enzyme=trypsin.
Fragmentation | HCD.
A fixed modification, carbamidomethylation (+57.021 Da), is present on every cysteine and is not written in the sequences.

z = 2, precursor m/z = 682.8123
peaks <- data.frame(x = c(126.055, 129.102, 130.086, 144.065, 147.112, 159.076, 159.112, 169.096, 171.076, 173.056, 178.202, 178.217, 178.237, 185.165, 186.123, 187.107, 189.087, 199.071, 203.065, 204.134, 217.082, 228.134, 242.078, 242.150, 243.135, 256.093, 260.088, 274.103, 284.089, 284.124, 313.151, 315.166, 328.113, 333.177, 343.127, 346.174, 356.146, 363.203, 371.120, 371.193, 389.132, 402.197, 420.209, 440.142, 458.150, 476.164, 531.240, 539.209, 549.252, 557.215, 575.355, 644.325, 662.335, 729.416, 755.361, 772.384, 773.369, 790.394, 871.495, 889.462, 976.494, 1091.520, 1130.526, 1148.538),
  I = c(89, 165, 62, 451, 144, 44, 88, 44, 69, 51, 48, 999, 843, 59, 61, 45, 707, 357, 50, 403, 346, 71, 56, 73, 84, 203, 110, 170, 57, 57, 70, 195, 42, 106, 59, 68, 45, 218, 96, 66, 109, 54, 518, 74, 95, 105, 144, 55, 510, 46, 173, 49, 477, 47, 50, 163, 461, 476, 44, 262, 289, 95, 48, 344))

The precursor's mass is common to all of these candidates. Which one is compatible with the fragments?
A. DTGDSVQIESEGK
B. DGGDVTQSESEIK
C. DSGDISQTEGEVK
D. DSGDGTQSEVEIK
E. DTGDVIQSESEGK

A, namely DTGDSVQIESEGK.

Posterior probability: 99%
Explained peaks: 147.112 -> y1, 204.134 -> y2, 333.177 -> y3, 420.209 -> y4, 549.252 -> y5, 662.335 -> y6, 790.394 -> y7, 889.462 -> y8, 976.494 -> y9, 1091.520 -> y10, 1148.538 -> y11, 217.082 -> b2, 274.103 -> b3, 389.132 -> b4, 476.164 -> b5, 129.102 -> y1-18, 130.086 -> y1-17, 186.123 -> y2-18, 187.107 -> y2-17, 315.166 -> y3-18, 402.197 -> y4-18, 531.240 -> y5-18, 644.325 -> y6-18, 772.384 -> y7-18, 773.369 -> y7-17, 1130.526 -> y11-18, 199.071 -> b2-18, 256.093 -> b3-18, 371.120 -> b4-18, 458.150 -> b5-18, 557.215 -> b6-18, 189.087 -> a2, 159.076 -> int(TG), 173.056 -> int(GD), 203.065 -> int(DS), 228.134 -> int(VQ), 242.078 -> int(GDS-18), 242.150 -> int(QI), 243.135 -> int(IE), 260.088 -> int(GDS), 371.193 -> int(QIE)